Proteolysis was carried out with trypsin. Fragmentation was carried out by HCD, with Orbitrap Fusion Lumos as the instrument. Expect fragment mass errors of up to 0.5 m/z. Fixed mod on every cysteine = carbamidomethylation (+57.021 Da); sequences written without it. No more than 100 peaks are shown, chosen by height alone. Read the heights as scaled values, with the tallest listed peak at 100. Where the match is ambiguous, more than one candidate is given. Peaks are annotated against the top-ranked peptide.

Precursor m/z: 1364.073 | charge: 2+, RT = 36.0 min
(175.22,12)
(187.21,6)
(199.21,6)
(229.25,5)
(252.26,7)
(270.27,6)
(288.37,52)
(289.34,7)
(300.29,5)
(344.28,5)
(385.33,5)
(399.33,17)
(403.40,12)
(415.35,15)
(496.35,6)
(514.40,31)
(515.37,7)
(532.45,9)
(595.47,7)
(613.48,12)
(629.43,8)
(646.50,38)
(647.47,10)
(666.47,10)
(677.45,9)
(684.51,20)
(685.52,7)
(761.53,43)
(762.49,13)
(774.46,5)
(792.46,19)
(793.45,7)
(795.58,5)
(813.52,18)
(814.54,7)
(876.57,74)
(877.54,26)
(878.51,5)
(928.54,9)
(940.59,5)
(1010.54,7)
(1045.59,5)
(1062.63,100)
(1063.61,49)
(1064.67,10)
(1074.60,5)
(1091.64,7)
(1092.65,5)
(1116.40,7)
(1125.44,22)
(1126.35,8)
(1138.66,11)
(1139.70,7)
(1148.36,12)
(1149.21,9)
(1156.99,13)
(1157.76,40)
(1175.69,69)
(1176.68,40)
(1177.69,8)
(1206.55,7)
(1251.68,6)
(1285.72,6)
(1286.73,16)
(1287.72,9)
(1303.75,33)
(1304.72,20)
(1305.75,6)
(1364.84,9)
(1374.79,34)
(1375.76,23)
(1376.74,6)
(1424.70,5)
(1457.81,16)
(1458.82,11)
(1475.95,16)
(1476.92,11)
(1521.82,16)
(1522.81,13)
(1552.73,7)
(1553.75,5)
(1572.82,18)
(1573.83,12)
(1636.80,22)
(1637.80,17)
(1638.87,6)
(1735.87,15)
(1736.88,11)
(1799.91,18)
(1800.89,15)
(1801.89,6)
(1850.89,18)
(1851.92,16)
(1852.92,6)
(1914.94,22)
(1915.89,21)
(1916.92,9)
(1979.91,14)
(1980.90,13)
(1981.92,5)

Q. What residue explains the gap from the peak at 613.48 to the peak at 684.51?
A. Taking the difference yields 71.03, in agreement with alanine (A), residue mass 71.04.

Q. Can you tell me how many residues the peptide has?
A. It has 23 residues.

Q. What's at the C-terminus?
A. Arginine, i.e. R.

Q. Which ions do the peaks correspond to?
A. y1 +R 175.22 | y2 +I 288.37 | y3 +D 403.40 | y4 +E 532.45 | y5 +N 646.50 | y6 +D 761.53 | y7 +D 876.57 | y8 +W 1062.63 | y9 +L 1175.69 | y10 +Q 1303.75 | y11 +A 1374.79 | y12 +M[Oxidation] 1521.82 | y13 +D 1636.80 | y14 +Y 1799.91 | y15 +D 1914.94 | b2 +AD 187.21 | b3 +L 300.29 | b4 +D 415.35 | b6 +PT 613.48 | b7 +A 684.51 | b8 +E 813.52 | b9 +D 928.54 | b10 +Y 1091.64 | b11 +D 1206.55 | b13 +M[Oxidation]A 1424.70 | b14 +Q 1552.73 | y2-18 270.27 | y3-18 385.33 | y4-18 514.40 | y5-17 629.43 | y8-17 1045.59 | y10-18 1285.72 | y10-17 1286.73 | y19-18(2+) 1148.36 | b6-18 595.47 | b7-18 666.47 | b8-18 795.58 | b10-17 1074.60 | y5 M+1 647.47 | b7 M+1 685.52 | y6 M+1 762.49 | b8 M+1 814.54 | y7 M+1 877.54 | y8 M+1 1063.61 | b10 M+1 1092.65 | y9 M+1 1176.68 | y10-17 M+1 1287.72 | y10 M+1 1304.72 | y11 M+1 1375.76 | y12 M+1 1522.81 | b14 M+1 1553.75 | y13 M+1 1637.80 | y14 M+1 1800.89 | y15 M+1 1915.89

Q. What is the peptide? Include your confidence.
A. {"ADLDPTAEDYDM[Oxidation]AQLWDDNEDIR": "99%"}

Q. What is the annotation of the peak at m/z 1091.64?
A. It is b10 at m/z 1091.64: the first 10 residues (ADLDPTAEDY), charge 1+.

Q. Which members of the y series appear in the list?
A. y1, y2, y3, y4, y5, y6, y7, y8, y9, y10, y11, y12, y13, y14 and y15.

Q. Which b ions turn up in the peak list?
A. b2, b3, b4, b6, b7, b8, b9, b10, b11, b13 and b14.